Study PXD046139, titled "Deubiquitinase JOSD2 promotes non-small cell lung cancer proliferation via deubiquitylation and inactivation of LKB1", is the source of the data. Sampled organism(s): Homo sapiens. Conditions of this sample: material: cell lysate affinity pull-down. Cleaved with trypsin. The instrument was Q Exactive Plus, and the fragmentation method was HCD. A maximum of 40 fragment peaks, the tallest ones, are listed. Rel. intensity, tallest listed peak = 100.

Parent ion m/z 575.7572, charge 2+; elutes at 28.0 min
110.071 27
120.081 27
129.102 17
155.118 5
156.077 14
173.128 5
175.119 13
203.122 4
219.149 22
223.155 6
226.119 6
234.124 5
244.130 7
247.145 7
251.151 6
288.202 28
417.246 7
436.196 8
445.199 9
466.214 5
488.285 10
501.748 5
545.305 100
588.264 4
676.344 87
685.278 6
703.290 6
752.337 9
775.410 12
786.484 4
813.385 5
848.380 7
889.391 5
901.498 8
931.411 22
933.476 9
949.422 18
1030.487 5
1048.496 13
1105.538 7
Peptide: NFHTFSFGGH, probability 0.65
Ion assignments:
110.071 27 H immonium
120.081 27 F immonium
129.102 17 unassigned
155.118 5 unassigned
156.077 14 y1
173.128 5 unassigned
175.119 13 unassigned
203.122 4 unassigned
219.149 22 unassigned
223.155 6 unassigned
226.119 6 unassigned
234.124 5 a2
244.130 7 unassigned
247.145 7 unassigned
251.151 6 unassigned
288.202 28 unassigned
417.246 7 unassigned
436.196 8 y8-H2O++
445.199 9 y8++
466.214 5 unassigned
488.285 10 unassigned
501.748 5 unassigned
545.305 100 unassigned
588.264 4 unassigned
676.344 87 unassigned
685.278 6 unassigned
703.290 6 unassigned
752.337 9 y7
775.410 12 unassigned
786.484 4 unassigned
813.385 5 unassigned
848.380 7 unassigned
889.391 5 y8
901.498 8 unassigned
931.411 22 unassigned
933.476 9 unassigned
949.422 18 unassigned
1030.487 5 unassigned
1048.496 13 unassigned
1105.538 7 unassigned